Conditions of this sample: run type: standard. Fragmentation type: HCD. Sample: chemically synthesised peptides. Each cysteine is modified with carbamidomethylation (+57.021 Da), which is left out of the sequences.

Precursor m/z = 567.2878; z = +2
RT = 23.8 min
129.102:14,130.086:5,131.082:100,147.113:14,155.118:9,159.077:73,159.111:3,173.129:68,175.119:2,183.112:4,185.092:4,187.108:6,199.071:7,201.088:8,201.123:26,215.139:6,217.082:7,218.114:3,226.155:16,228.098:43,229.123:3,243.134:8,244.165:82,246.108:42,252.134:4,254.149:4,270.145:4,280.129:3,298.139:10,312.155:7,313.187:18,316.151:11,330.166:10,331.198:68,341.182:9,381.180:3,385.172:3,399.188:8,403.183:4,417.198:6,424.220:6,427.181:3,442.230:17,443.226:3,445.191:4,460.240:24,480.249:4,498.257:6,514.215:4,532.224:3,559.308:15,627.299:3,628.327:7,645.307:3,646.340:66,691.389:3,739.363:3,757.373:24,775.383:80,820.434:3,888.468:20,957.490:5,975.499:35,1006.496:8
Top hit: SASLESVESPK
Confidence: high
Elemental formula: C47H80N12O20 | Bond coverage: 9 of 10 | Neutral mass: 1132.561 Da | Stretches of unproven order: S1-A2
Assigned peaks:
129.102:14 [y1-H2O],130.086:5 [y1-NH3],131.082:100 [a2],147.113:14 [y1],155.118:9 [?],159.077:73 [b2],159.111:3 [internal SV-CO],173.129:68 [internal SL-CO],175.119:2 [?],183.112:4 [internal SL-H2O],185.092:4 [internal SP],187.108:6 [internal SV],199.071:7 [internal ES-H2O],201.088:8 [?],201.123:26 [internal SL],215.139:6 [internal LE-CO],217.082:7 [internal ES],218.114:3 [a3],226.155:16 [y2-H2O],228.098:43 [b3-H2O],229.123:3 [?],243.134:8 [internal LE],244.165:82 [y2],246.108:42 [b3],252.134:4 [?],254.149:4 [?],270.145:4 [?],280.129:3 [?],298.139:10 [internal ESV-H2O],312.155:7 [internal SLE-H2O],313.187:18 [y3-H2O],316.151:11 [internal ESV],330.166:10 [internal SLE],331.198:68 [y3],341.182:9 [b4-H2O],381.180:3 [?],385.172:3 [?],399.188:8 [?],403.183:4 [internal SVES],417.198:6 [internal SLES],424.220:6 [?],427.181:3 [?],442.230:17 [y4-H2O],443.226:3 [?],445.191:4 [internal ESVE],460.240:24 [y4],480.249:4 [?],498.257:6 [?],514.215:4 [?],532.224:3 [?],559.308:15 [y5],627.299:3 [?],628.327:7 [y6-H2O],645.307:3 [?],646.340:66 [y6],691.389:3 [?],739.363:3 [?],757.373:24 [y7-H2O],775.383:80 [y7],820.434:3 [?],888.468:20 [y8],957.490:5 [y9-H2O],975.499:35 [y9],1006.496:8 [?]